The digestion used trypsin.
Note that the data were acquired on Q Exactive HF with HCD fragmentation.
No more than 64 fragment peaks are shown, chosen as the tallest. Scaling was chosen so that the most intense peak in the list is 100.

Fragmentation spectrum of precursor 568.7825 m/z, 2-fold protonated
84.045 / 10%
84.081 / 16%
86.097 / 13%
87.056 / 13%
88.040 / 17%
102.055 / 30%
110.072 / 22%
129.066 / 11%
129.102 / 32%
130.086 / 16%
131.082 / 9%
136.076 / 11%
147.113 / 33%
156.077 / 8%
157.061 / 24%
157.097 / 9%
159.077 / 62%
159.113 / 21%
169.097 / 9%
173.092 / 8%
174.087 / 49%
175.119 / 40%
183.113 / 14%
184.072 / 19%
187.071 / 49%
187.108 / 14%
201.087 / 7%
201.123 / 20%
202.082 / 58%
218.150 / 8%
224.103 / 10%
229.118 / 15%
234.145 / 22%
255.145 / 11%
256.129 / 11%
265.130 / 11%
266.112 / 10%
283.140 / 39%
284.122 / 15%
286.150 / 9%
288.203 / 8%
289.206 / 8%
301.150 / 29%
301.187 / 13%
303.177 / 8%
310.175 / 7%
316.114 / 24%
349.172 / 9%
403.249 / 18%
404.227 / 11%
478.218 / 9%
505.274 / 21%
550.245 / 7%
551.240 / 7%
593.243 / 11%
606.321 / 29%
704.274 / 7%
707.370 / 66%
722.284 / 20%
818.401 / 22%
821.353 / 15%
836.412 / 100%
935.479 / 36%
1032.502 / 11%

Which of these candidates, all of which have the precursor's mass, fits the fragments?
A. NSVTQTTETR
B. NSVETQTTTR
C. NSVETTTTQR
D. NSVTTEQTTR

Chosen: C (NSVETTTTQR). Tally of matched b and y ions: 5 for A, 7 for B, 10 for C and 6 for D.

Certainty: 99%
Annotation:
* 84.05 = immonium E-H2O
* 87.06 = a1
* 102.06 = immonium E
* 159.11 = int(SV-CO)
* 169.10 = int(SV-H2O)
* 174.09 = a2
* 175.12 = y1
* 184.07 = b2-H2O
* 187.11 = int(SV)
* 201.12 = int(VE-CO)
* 202.08 = b2
* 229.12 = int(VE)
* 283.14 = b3-H2O
* 284.12 = b3-NH3
* 286.15 = y2-NH3
* 301.15 = b3
* 303.18 = y2
* 404.23 = y3
* 505.27 = y4
* 606.32 = y5
* 707.37 = y6
* 818.40 = y7-H2O
* 836.41 = y7
* 935.48 = y8